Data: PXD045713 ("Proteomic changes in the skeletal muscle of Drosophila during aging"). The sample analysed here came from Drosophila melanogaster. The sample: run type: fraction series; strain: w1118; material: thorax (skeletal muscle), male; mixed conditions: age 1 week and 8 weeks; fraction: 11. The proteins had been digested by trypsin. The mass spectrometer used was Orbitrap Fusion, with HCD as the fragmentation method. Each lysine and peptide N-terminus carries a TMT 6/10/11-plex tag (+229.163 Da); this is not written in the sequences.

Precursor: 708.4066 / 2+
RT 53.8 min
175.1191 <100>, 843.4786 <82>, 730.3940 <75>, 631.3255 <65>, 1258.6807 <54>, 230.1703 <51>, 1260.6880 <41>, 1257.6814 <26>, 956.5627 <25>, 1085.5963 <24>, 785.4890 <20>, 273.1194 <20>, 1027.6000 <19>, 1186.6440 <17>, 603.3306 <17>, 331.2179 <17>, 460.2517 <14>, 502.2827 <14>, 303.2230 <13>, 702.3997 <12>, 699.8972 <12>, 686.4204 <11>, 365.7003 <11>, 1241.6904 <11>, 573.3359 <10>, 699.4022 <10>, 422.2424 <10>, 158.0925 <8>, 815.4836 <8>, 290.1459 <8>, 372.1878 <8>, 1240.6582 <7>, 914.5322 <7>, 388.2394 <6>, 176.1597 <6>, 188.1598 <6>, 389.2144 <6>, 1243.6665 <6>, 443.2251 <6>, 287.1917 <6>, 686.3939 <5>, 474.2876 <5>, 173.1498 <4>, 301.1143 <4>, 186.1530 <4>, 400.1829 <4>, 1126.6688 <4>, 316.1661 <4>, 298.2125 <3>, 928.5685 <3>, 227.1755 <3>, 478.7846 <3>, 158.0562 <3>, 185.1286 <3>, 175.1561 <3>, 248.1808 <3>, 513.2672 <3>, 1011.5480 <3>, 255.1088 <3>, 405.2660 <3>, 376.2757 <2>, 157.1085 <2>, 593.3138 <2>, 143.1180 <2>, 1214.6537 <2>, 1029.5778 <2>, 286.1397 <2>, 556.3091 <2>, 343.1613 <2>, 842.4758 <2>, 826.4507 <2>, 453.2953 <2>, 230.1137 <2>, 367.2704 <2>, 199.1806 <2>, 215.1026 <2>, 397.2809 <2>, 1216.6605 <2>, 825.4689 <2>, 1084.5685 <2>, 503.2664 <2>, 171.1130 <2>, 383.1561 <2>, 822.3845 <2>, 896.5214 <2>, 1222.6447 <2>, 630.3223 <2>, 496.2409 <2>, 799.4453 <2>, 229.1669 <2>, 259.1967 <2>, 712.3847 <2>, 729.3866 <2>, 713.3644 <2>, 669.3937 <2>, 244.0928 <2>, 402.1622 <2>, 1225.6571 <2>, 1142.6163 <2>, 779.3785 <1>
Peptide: TGNEVLIAVDR, secure, 99%
Modifications: only the fixed ones | Elemental formula: C58[13C]4H107N16[15N]O20 | Theoretical neutral mass: 1414.7983 Da | Intensity explained: 73% | Backbone bonds with an ion: 10 of 10 | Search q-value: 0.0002 | Measured neutral mass: 1414.799 Da | Order not fixed by the main ion series: none
Identified fragments: 143.1180 AV-CO internal | 157.1085 y1-H2O | 158.0925 y1-NH3 | 171.1130 AV internal | 175.1191 y1 | 185.1286 IA internal | 199.1806 LI-CO internal | 215.1026 VD internal | 227.1755 LI internal | 230.1703 intact tag | 244.0928 NE internal | 273.1194 y2-NH3 | 286.1397 AVD internal | 290.1459 y2 | 298.2125 LIA internal | 301.1143 GNE internal | 303.2230 a1 | 331.2179 b1 | 343.1613 NEV internal | 372.1878 y3-NH3 | 388.2394 b2 | 389.2144 y3 | 397.2809 VLIA internal | 400.1829 GNEV internal | 443.2251 y4-NH3 | 460.2517 y4 | 474.2876 a3 | 502.2827 b3 | 556.3091 y5-NH3 | 573.3359 y5 | 603.3306 a4 | 631.3255 b4 | 669.3937 y6-NH3 | 686.4204 y6 | 699.4022 prec-H2O++ | 699.8972 prec-NH3++ | 702.3997 a5 | 712.3847 b5-H2O | 713.3644 b5-NH3 | 730.3940 b5 | 785.4890 y7 | 815.4836 a6 | 825.4689 b6-H2O | 826.4507 b6-NH3 | 843.4786 b6 | 896.5214 y8-H2O | 914.5322 y8 | 928.5685 a7 | 956.5627 b7 | 1011.5480 y9-NH3 | 1027.6000 b8 | 1085.5963 y10 | 1126.6688 b9 | 1241.6904 b10